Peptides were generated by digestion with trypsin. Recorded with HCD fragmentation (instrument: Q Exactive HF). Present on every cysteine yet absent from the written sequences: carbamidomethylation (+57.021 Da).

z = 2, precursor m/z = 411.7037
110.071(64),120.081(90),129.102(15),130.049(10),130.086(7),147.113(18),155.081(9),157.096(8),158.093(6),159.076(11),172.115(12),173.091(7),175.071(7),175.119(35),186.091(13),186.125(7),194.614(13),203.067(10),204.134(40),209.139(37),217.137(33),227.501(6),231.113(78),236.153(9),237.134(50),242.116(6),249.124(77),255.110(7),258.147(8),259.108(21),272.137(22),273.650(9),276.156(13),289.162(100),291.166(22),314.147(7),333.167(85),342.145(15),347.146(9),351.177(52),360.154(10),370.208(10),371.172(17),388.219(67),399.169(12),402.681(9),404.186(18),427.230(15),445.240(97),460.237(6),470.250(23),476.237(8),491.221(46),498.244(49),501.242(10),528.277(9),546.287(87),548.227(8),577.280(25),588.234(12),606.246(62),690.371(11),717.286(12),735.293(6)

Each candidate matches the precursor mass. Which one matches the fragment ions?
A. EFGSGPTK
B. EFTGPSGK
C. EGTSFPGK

Candidate B, EFTGPSGK. How many b and y ions match? 3 for A, 8 for B and 2 for C.

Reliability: very strong
Peak assignments:
147.113: y1
204.134: y2
291.166: y3
388.219: y4
194.614: y4++
445.240: y5
546.287: y6
273.650: y6++
129.102: y1-H2O
130.086: y1-NH3
186.125: y2-H2O
370.208: y4-H2O
427.230: y5-H2O
528.277: y6-H2O
259.108: b2-H2O
360.154: b3-H2O
249.124: a2
242.116: int(GPS)
120.081: Imm-F